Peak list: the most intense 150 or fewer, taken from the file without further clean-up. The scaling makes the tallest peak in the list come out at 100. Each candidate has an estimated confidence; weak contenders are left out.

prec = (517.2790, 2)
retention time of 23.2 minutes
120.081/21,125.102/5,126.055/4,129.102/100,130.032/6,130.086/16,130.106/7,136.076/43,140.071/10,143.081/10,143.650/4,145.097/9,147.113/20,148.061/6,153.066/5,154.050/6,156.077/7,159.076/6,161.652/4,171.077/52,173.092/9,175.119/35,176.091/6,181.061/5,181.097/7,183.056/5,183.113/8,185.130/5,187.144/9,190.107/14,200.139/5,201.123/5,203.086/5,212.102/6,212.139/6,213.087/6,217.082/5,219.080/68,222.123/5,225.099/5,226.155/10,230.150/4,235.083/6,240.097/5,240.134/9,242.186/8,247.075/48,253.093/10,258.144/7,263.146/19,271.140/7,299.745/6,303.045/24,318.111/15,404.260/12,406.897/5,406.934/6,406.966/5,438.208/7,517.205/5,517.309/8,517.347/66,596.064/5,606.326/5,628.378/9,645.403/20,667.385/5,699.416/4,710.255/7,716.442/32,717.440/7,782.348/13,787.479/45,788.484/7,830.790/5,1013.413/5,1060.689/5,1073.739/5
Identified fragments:
175.119,y_1
404.260,y_3
645.403,y_5
716.442,y_6
787.479,y_7
247.075,b_2
318.111,b_3
628.378,y_5-NH3
699.416,y_6-NH3
219.080,a_2
271.140,int(AAQ)
717.440,y_6 13C
788.484,y_7 13C
Call: DMAAQITKR
Match probability: 99%
Other possibilities: none
Chemical formula: C42H76N14O14S; Calculated monoisotopic mass: 1032.5386 Da; Bonds covered: 5 of 8; Neutral mass: 1032.543 Da; Stretches of unproven order: D1-M2, Q5-I6, T7-K8

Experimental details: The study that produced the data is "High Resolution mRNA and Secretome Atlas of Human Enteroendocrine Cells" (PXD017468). The analysed material came from Homo sapiens. Recorded for this sample: material: organoid conditioned medium; treatment: forskolin; dose: 10 µM; time: 24 h secretion after 5 days differentiation; extract: 10 kDa filtrate, endogenous peptides. Protein digestion was performed with trypsin. Acquisition details: instrument Q Exactive HF, fragmentation HCD.